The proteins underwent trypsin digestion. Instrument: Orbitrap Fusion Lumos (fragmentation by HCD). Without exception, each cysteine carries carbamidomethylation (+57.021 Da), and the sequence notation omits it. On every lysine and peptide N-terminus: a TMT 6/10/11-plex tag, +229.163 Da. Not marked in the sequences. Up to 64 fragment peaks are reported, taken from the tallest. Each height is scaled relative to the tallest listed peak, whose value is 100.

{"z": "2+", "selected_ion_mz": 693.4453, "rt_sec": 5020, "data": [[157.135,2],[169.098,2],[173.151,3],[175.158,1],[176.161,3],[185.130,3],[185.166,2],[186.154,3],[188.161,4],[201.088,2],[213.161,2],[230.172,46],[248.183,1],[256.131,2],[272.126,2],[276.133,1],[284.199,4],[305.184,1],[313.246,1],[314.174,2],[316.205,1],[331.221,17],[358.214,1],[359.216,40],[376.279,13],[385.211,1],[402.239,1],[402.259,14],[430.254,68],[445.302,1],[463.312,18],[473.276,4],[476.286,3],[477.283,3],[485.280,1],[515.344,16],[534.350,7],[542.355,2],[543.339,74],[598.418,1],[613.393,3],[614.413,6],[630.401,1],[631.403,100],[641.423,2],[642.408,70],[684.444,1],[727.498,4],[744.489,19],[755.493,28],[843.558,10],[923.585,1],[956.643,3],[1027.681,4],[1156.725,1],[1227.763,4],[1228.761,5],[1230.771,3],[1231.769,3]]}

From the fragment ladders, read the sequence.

Precursor (2+) at m/z 693.4453: neutral mass 1384.876 Da.

y fragments, read from the C-terminus, starting with one water and one proton (19.018):
y1 376.279: +357.261 = K(+229.16)
y2 463.312: +87.033 = S
y3 534.350: +71.038 = A
y4 631.403: +97.053 = P
y5 744.489: +113.086 = L/I
y6 843.558: +99.069 = V
y7 956.643: +113.085 = L/I
y8 1027.681: +71.038 = A
From the end of the y ladder to the whole peptide (MH+): 358.20 = E with the terminal +229.16

b fragments, read from the N-terminus, starting with one proton (1.007):
b1 359.216: +358.209 = E with the terminal +229.16
b2 430.254: +71.038 = A
b3 543.339: +113.085 = L/I
b4 642.408: +99.069 = V
b5 755.493: +113.085 = L/I
b7 923.585: +168.092 = possibly A + P
(MH+ - H2O) less the final b ion: 444.29 = possibly K(+229.16) + S

The matching peptide is EAIVIPASK; 1384.870 Da is its calculated mass. The ladders do not distinguish L from I.

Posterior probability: 0.99
What each peak is: int. AI-CO (157.135); int. PA (169.098); int. AI (185.130); int. IV-CO (185.166); int. IV (213.161); whole tag (230.172); int. PAS (256.131); int. AIV (284.199); y4++ (316.205); a1+ (331.221); b1+ (359.216); y1+ (376.279); a2+ (402.259); b2+ (430.254); y2-H2O+ (445.302); y2+ (463.312); a3+ (515.344); y3+ (534.350); b3+ (543.339); y4-H2O+ (613.393); a4+ (614.413); y4+ (631.403); b4+ (642.408); prec-H2O++ (684.444); a5+ (727.498); y5+ (744.489); b5+ (755.493); y6+ (843.558); b7+ (923.585); y7+ (956.643); y8+ (1027.681)